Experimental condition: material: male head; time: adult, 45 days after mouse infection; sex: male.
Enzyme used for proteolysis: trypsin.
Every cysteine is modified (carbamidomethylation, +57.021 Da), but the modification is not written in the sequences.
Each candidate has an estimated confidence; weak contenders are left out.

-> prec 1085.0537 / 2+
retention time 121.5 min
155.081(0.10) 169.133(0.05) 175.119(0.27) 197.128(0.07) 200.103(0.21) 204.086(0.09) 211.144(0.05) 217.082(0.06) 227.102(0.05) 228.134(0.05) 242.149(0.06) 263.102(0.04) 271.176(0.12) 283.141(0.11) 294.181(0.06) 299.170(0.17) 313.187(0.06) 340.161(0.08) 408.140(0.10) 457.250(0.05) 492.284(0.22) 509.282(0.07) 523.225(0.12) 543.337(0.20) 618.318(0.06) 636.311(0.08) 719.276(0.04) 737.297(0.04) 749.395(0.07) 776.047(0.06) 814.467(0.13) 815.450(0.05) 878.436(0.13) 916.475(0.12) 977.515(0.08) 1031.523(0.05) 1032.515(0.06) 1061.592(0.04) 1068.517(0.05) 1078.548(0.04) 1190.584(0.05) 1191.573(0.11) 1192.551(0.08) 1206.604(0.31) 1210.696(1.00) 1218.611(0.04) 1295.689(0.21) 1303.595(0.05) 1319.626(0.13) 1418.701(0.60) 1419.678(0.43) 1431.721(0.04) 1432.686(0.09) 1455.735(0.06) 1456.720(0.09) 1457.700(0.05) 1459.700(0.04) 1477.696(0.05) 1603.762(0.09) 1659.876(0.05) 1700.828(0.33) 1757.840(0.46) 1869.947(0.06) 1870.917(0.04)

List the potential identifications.
GAAVIGPGQPDTQVELLTSCR
ID confidence: 0.99

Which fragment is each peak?
175.119: y1+; 523.225: y4+; 636.311: y5+; 749.395: y6+; 878.436: y7+; 977.515: y8+; 1206.604: y10+; 1418.701: y12+; 1603.762: y14+; 1700.828: y15+; 1757.840: y16+; 1870.917: y17+; 200.103: b3+; 299.170: b4+; 271.176: a4+; 242.149: int. AAV; 283.141: int. PGQ; 340.161: int. GPGQ

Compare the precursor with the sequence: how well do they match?
Taking 1085.0521 as the calculated m/z, the error equals +1.5 ppm.

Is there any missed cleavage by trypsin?
Count: 0.